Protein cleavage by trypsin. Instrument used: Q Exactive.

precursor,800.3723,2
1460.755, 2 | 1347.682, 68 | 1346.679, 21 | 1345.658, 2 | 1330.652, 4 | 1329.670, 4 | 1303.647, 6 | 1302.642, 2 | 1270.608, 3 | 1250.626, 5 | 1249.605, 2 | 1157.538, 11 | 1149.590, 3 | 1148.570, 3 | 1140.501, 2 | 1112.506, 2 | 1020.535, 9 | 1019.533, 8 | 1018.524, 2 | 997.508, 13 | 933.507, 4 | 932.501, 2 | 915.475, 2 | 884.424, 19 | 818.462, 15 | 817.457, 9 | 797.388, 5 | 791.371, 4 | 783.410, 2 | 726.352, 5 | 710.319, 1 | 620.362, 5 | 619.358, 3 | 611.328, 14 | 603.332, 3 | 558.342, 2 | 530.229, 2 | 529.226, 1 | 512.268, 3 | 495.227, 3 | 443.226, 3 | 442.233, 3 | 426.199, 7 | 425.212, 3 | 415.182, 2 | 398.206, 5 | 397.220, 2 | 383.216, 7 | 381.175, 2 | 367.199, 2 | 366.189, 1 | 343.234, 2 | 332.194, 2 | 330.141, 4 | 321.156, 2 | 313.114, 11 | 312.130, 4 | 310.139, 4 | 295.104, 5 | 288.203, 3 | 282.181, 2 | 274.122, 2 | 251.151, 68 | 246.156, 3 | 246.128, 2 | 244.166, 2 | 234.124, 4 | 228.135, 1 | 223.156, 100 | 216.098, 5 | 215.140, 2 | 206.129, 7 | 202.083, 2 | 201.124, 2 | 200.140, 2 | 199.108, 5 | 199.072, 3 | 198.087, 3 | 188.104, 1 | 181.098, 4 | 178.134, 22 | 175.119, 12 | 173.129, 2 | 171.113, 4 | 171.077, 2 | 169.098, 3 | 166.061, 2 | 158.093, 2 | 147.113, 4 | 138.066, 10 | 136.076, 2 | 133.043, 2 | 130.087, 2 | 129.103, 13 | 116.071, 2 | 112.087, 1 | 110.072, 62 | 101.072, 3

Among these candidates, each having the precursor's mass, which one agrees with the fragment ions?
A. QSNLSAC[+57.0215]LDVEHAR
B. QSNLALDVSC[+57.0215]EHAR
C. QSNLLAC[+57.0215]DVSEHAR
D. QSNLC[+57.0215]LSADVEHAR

(D)
The b and y ions that match come to 10 for A, 8 for B, 8 for C and 13 for D.

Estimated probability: 0.90
What each peak is:
175.119	y(1)
246.156	y(2)
383.216	y(3)
611.328	y(5)
726.352	y(6)
797.388	y(7)
884.424	y(8)
997.508	y(9)
1157.538	y(10)
1270.608	y(11)
216.098	b(2)
330.141	b(3)
443.226	b(4)
158.093	y(1)-NH3
366.189	y(3)-NH3
495.227	y(4)-NH3
1140.501	y(10)-NH3
198.087	b(2)-H2O
199.072	b(2)-NH3
312.130	b(3)-H2O
313.114	b(3)-NH3
425.212	b(4)-H2O
426.199	b(4)-NH3
101.072	a(1)
188.104	a(2)
791.371	precursor-H2O 2+
415.182	int(ADVE)
110.072	Imm-H
112.087	Imm-R-NH3
133.043	Imm-C(cam)